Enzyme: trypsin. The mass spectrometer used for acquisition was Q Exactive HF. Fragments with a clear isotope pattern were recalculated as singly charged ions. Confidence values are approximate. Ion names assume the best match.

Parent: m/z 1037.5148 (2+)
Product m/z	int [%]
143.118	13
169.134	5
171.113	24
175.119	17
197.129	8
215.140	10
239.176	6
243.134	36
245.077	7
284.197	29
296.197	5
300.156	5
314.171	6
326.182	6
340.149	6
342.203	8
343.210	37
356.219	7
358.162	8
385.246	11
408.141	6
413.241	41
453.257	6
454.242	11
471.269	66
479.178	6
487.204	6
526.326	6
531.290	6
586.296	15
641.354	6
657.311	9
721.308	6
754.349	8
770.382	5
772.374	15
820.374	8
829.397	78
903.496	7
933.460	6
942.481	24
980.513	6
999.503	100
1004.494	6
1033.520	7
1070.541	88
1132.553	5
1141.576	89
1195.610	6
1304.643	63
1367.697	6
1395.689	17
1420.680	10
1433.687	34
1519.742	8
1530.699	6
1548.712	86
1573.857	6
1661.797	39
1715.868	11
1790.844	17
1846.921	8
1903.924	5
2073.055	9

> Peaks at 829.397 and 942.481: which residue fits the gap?
Observed 113.084, residue mass 113.084, matched to leucine or isoleucine (L/I).

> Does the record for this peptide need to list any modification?
Negative.

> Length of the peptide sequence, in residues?
19 residues.

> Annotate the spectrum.
143.118: a2, 171.113: b2, 175.119: y1, 215.140: internal-LE-28, 243.134: internal-LE, 245.077: internal-DE, 284.197: b3, 326.182: y3-17, 340.149: internal-EID-18, 342.203: internal-VLE, 343.210: y3, 356.219: internal-LEI, 358.162: internal-EID, 385.246: a4, 408.141: internal-DEY, 413.241: b4, 453.257: y4-18, 454.242: y4-17, 471.269: y4, 479.178: internal-DEYA, 487.204: internal-EIDE, 526.326: b5, 586.296: y5, 641.354: b6, 772.374: y6, 829.397: y7, 933.460: b8, 942.481: y8, 999.503: y9, 1004.494: b9, 1070.541: y10, 1132.553: b11, 1141.576: y11, 1304.643: y12, 1433.687: y13, 1530.699: y14-18, 1548.712: y14, 1661.797: y15, 1790.844: y16, 1903.924: y17

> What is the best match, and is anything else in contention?
AVLEIDEYAAGLGWDQPAR
Match confidence: confident, 99%

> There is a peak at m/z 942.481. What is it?
The peak at m/z 942.481 is y8: the last 8 residues (LGWDQPAR), charge 1+.

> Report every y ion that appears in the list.
y1, y3, y4, y5, y6, y7, y8, y9, y10, y11, y12, y13, y14, y15, y16 and y17.